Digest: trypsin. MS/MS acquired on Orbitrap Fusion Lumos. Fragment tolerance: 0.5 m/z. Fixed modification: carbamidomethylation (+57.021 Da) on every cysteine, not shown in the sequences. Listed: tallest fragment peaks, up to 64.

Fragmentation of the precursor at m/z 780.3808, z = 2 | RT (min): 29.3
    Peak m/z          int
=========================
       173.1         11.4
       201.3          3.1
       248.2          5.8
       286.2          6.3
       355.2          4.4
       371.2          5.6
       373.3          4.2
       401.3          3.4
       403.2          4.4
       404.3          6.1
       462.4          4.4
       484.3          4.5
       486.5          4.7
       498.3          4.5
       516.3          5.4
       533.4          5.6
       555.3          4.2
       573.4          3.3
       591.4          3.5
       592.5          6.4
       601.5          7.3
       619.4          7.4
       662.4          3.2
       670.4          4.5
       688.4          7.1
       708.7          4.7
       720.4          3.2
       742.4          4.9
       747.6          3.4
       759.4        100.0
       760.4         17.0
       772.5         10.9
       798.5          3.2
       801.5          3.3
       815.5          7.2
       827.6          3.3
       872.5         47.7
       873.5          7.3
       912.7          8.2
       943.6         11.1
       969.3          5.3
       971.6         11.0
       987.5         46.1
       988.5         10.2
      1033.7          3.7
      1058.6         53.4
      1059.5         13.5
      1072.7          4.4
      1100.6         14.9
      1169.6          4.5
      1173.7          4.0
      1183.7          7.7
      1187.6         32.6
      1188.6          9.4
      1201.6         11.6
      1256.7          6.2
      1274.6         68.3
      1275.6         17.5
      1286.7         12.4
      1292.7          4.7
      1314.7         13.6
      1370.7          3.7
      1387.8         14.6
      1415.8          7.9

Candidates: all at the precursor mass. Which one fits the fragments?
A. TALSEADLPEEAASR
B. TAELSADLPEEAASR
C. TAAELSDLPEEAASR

The answer is TALSEADLPEEAASR, option A. Series b and y, matched ions: 16 for A, 12 for B and 14 for C.

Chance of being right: 99%
Fragment ions:
173.1,b2
286.2,b3
355.2,b4-H2O
373.3,b4
404.3,y4
484.3,b5-H2O
516.3,y5-NH3
533.4,y5
555.3,b6-H2O
573.4,b6
662.4,y6
670.4,b7-H2O
688.4,b7
742.4,y7-NH3
759.4,y7
760.4,y7 isotope
801.5,b8
872.5,y8
873.5,y8 isotope
987.5,y9
988.5,y9 isotope
1058.6,y10
1059.5,y10 isotope
1169.6,y11-H2O
1187.6,y11
1188.6,y11 isotope
1256.7,y12-H2O
1274.6,y12
1275.6,y12 isotope
1370.7,y13-NH3
1387.8,y13